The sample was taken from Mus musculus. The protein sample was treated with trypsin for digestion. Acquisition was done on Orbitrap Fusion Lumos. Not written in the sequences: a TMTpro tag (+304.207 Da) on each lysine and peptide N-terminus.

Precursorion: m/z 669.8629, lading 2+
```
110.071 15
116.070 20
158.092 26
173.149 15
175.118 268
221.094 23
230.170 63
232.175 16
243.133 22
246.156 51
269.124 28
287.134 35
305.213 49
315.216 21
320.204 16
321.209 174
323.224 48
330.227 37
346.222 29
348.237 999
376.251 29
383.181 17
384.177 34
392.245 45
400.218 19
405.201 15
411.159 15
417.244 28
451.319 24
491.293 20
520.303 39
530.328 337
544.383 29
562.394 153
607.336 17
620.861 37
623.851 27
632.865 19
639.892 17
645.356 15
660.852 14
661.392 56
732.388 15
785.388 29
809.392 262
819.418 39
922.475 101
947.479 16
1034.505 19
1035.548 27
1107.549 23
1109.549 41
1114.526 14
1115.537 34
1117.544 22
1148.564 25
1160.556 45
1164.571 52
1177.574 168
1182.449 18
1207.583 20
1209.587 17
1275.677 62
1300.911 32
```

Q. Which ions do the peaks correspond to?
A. y_1 (175.118) | y_3 (417.244) | y_4 (530.328) | y_5 (645.356) | y_6 (732.388) | y_7 (819.418) | y_8 (947.479) | b_1 (392.245) | b_2 (520.303) | b_3 (607.336) | b_5 (809.392) | b_6 (922.475) | y_1-NH3 (158.092) | y_2-NH3 (287.134) | y_3-NH3 (400.218) | p-H2O++ (660.852) | whole tag (305.213)

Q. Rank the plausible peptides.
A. {"SQSSDLLER": "99%"}

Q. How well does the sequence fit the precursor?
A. The computed m/z is 669.8629; the error is therefore +0.1 ppm.